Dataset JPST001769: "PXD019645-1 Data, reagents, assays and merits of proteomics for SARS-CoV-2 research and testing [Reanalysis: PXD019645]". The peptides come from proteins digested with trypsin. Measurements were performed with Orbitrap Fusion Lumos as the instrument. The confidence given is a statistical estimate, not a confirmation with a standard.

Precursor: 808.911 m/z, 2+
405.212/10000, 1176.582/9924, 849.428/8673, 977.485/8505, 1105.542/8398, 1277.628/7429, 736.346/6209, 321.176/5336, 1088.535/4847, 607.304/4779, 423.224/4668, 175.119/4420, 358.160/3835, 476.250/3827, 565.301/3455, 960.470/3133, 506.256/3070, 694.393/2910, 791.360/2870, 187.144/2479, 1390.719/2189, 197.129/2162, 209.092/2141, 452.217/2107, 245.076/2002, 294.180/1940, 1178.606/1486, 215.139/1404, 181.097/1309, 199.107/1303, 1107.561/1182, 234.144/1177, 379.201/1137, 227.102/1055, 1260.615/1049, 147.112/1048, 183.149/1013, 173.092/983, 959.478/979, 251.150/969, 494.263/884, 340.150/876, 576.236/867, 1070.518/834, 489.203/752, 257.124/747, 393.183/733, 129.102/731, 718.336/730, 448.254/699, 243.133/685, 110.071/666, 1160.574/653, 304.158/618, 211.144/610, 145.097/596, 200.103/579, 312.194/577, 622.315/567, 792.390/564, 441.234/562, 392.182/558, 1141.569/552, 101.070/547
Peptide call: EPLTAQQLETTTER
Posterior probability: 0.99
Alternative assignments: none found
Formula: C67H113N19O27; Calculated monoisotopic mass: 1615.8053 Da; Bond coverage: 12 of 13; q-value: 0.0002
Assigned peaks:
  101.070 immonium Q
  145.097 internal TA-CO
  173.092 internal TA
  175.119 y1
  183.149 internal PL-CO
  187.144 internal LT-CO
  197.129 internal LT-H2O
  199.107 a2
  200.103 internal AQ
  209.092 b2-H2O
  211.144 internal PL
  215.139 internal LT
  227.102 b2
  243.133 internal LE
  257.124 internal QQ
  304.158 y2
  312.194 a3
  405.212 y3
  423.224 b4-H2O
  441.234 b4
  494.263 b5-H2O
  506.256 y4
  607.304 y5
  622.315 b6-H2O
  718.336 y6-H2O
  736.346 y6
  849.428 y7
  959.478 y8-H2O
  960.470 y8-NH3
  977.485 y8
  1105.542 y9
  1176.582 y10
  1260.615 y11-NH3
  1277.628 y11
  1390.719 y12